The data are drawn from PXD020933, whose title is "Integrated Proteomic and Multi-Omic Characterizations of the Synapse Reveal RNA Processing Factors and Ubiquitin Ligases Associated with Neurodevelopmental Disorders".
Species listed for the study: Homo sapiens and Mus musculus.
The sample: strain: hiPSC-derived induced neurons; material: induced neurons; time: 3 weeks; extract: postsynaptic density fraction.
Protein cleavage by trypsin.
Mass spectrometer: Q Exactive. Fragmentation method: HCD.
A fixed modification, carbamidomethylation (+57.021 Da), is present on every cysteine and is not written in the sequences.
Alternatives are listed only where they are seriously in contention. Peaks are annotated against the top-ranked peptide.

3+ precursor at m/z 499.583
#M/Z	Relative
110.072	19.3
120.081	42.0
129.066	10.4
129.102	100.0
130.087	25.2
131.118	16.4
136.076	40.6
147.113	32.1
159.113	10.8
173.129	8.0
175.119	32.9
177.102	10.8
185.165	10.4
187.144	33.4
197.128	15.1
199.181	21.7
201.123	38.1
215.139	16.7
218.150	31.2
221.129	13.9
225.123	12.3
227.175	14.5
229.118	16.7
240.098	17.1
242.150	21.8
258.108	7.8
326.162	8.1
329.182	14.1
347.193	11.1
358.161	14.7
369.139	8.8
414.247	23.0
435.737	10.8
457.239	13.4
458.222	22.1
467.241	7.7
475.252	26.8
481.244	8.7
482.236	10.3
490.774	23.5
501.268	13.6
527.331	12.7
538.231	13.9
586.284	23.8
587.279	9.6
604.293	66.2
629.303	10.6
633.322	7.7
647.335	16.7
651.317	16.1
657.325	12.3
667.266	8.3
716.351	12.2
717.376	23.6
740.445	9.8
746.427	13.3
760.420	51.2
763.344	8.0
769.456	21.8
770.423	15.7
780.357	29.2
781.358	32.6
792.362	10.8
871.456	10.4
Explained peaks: immonium F (120.08), y1-H2O (129.10), y1-NH3 (130.09), y1 (147.11), y2-NH3 (201.12), y2 (218.15), b5^2+ (326.16), y3-H2O (329.18), y3 (347.19), internal-DEL (358.16), y4-H2O (457.24), y4-NH3 (458.22), y4 (475.25), internal-KM(+15.99)FD (538.23), y5-H2O (586.28), y5 (604.29), b5 (651.32), y6 (717.38), b6 (780.36)
Candidate: IKM(+15.99)FDELEQEAK
Confidence: almost certain, 99%
Modifications: oxidation on M3; Elemental formula: C65H105N15O23S; Neutral mass: 1495.727 Da; Order not fixed by the main ion series: I1-D5